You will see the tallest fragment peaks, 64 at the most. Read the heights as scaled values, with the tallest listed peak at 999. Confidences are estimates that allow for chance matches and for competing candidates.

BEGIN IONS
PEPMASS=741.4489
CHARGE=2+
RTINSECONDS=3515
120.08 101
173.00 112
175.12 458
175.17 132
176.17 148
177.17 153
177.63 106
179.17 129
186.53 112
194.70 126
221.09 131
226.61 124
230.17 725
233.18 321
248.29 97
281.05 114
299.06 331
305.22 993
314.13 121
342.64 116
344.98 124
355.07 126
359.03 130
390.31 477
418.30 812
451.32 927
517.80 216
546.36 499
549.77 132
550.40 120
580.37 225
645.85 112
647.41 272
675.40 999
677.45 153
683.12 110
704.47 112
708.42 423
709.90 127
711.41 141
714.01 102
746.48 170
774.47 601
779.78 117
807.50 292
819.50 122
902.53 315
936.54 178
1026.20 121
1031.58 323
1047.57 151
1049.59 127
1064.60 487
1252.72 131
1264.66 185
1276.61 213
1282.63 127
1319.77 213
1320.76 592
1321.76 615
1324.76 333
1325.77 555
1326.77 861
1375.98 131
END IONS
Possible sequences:
1) [+304.2071]-IQEVQEK[+304.2071] - confident
Modified residues: a TMTpro tag on the N-terminus and a TMTpro tag on K7
Formula: C53[13C]14H114N12[15N]4O20
Calculated monoisotopic mass: 1480.8746 Da
Backbone bonds with an ion: 6 of 6
Matched peaks: 305.22 -> whole tag, 390.31 -> a1, 418.30 -> b1, 451.32 -> y1, 546.36 -> b2, 580.37 -> y2, 647.41 -> a3, 675.40 -> b3, 708.42 -> y3, 746.48 -> a4, 774.47 -> b4, 807.50 -> y4, 902.53 -> b5, 936.54 -> y5, 1031.58 -> b6, 1047.57 -> y6-NH3, 1064.60 -> y6

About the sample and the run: The sample is from Mus musculus. Experimental condition: run type: fraction series; material: cerebellum; fraction: 64. Digested with trypsin. Spectra were acquired by HCD fragmentation; the instrument was Orbitrap Exploris 480.